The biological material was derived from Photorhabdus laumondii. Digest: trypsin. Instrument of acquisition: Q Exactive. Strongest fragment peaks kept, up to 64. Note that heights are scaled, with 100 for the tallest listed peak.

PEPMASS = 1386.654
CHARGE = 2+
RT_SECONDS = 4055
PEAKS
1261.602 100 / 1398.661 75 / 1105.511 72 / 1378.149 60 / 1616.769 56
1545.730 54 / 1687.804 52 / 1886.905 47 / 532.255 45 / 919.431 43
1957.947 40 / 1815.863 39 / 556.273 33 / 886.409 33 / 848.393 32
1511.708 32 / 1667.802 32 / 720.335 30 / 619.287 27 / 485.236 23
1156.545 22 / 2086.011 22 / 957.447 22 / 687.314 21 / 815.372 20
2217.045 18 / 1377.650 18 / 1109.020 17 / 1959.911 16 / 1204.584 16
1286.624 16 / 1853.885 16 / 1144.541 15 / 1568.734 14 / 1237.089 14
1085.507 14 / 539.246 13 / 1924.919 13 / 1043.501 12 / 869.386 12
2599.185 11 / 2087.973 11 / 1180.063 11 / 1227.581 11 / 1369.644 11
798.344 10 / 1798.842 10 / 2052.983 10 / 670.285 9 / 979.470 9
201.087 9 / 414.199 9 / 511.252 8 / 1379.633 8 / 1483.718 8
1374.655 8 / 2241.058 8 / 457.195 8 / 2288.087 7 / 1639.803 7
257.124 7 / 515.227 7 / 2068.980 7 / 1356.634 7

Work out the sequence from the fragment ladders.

A neutral mass of 2771.293 Da follows from the precursor at m/z 1386.654 with charge 2+.

y ions: C-terminus first, starting mass water plus a proton (19.018):
y ion 532.255: +513.237 = residues not identified by this step
y ion 619.287: +87.032 = S
y ion 720.335: +101.048 = T
y ion 848.393: +128.058 = Q
y ion 919.431: +71.038 = A
y ion 1105.511: +186.080 = W
y ion 1204.584: +99.073 = V
y ion 1261.602: +57.018 = G
y ion 1398.661: +137.059 = H
y ion 1545.730: +147.069 = F
y ion 1616.769: +71.039 = A
y ion 1687.804: +71.035 = A
y ion 1815.863: +128.059 = Q
y ion 1886.905: +71.042 = A
y ion 1957.947: +71.042 = A
y ion 2086.011: +128.064 = Q
y ion 2217.045: +131.034 = M
y ion 2288.087: +71.042 = A
Step from the last y ion to MH+: 484.21 = residues not identified by this step

b ions, from the N-terminus, starting at a proton (1.007):
b2 201.087: +200.080 = maybe A + E; order not shown
b4 414.199: +213.112 = maybe G + R, or N + V; order not shown
b5 485.236: +71.037 = A
b6 556.273: +71.037 = A
b7 687.314: +131.041 = M
b8 815.372: +128.058 = Q
b9 886.409: +71.037 = A
b10 957.447: +71.038 = A
b11 1085.507: +128.060 = Q
b12 1156.545: +71.038 = A
b13 1227.581: +71.036 = A
b14 1374.655: +147.074 = F
b15 1511.708: +137.053 = H
b16 1568.734: +57.026 = G
b17 1667.802: +99.068 = V
b18 1853.885: +186.083 = W
b19 1924.919: +71.034 = A
b20 2052.983: +128.064 = Q
b22 2241.058: +188.075 = maybe G + M, or S + T; order not shown
MH+ less water exceeds the last b ion by 513.23, corresponding to residues not identified by this step

Combined: [200.080][213.112]AAMQAAQAAFHGVWAQTS[513.237]. These steps give only the mass of each gap.

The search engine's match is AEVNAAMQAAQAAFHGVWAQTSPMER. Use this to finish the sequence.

AE weighs 200.080, for the gap of 200.080.
VN weighs 213.111, for the gap of 213.112.
PMER weighs 513.237, for the gap of 513.237.
Calculated mass 2771.291 Da; observed 2771.293 Da.

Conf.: 99%
Explained peaks: 1261.602: y11; 1398.661: y12; 1105.511: y9; 1378.149: prec-NH3 2+; 1616.769: y14; 1545.730: y13; 1687.804: y15; 1886.905: y17; 532.255: y4; 919.431: y8; 1957.947: y18; 1815.863: y16; 556.273: b6; 886.409: b9; 848.393: y7; 1511.708: b15; 1667.802: b17; 720.335: y6; 619.287: y5; 485.236: b5; 1156.545: b12; 2086.011: y19; 957.447: b10; 687.314: b7; 815.372: b8; 2217.045: y20; 1377.650: prec-H2O 2+; 1109.020: y20 2+; 1204.584: y10; 1286.624: y24 2+; 1853.885: b18; 1144.541: y21 2+; 1568.734: b16; 1237.089: y23 2+; 1085.507: b11; 539.246: b6-NH3; 1924.919: b19; 1043.501: y19 2+; 869.386: b9-NH3; 1180.063: y22 2+; 1227.581: b13; 798.344: b8-NH3; 1798.842: y16-NH3; 2052.983: b20; 670.285: b7-NH3; 979.470: y18 2+; 201.087: b2; 414.199: b4; 1483.718: a15; 1374.655: b14; 2241.058: b22; 2288.087: y21; 1639.803: a17; 257.124: int NAA; 515.227: y4-NH3; 2068.980: y19-NH3; 1356.634: b14-H2O